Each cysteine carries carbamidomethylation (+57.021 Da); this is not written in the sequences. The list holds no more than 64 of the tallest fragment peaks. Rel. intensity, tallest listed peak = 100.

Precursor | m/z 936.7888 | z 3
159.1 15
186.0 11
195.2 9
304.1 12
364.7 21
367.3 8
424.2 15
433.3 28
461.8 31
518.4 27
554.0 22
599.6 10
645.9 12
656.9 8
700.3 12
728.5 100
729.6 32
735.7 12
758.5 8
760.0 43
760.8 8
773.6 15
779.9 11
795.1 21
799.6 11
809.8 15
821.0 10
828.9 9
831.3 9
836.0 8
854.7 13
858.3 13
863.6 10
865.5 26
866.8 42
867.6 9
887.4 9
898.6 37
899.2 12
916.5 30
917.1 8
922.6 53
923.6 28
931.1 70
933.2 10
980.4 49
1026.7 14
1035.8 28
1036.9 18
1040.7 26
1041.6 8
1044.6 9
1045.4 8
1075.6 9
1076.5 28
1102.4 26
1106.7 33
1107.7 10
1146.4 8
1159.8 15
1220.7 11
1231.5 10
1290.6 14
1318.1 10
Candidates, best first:
- DMGWDDEKVNVN(deam)GGAIAIGHPIGASGAR, moderate
- DMGWDDEKVN(deam)VNGGAIAIGHPIGASGAR, very low
- DMGWDDEKVNVNGGAIAIGHPIGASGAR via the M+1 peak, very low
Ions assigned for the leading candidate: 518.4 -> y6, 728.5 -> y8, 865.5 -> y9, 922.6 -> y10, 461.8 -> y10^2, 1035.8 -> y11, 1106.7 -> y12, 554.0 -> y12^2, 866.8 -> y19^2, 916.5 -> y20^2, 980.4 -> y21^2, 735.7 -> y23^3, 898.6 -> y27^3, 304.1 -> b3, 1076.5 -> b9, 760.0 -> b14^2, 887.4 -> b17^2, 1146.4 -> b22^2, 831.3 -> b7-H2O, 931.1 -> parent-H2O^3, 159.1 -> imm W, 729.6 -> y8 isotope, 923.6 -> y10 isotope, 1036.9 -> y11 isotope, 1107.7 -> y12 isotope

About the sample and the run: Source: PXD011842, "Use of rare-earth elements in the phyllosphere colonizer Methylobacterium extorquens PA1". Sample species: Methylorubrum extorquens PA1. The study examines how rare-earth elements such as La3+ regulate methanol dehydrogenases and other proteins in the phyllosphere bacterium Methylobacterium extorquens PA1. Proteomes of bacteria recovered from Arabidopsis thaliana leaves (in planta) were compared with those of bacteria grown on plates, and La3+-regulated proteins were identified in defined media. Sample conditions: strain: PA1; material: bacterial cells. The proteins underwent trypsin digestion. Tandem mass spectra were obtained on Orbitrap Fusion by means of HCD fragmentation. Fragment tolerance: 0.5 m/z.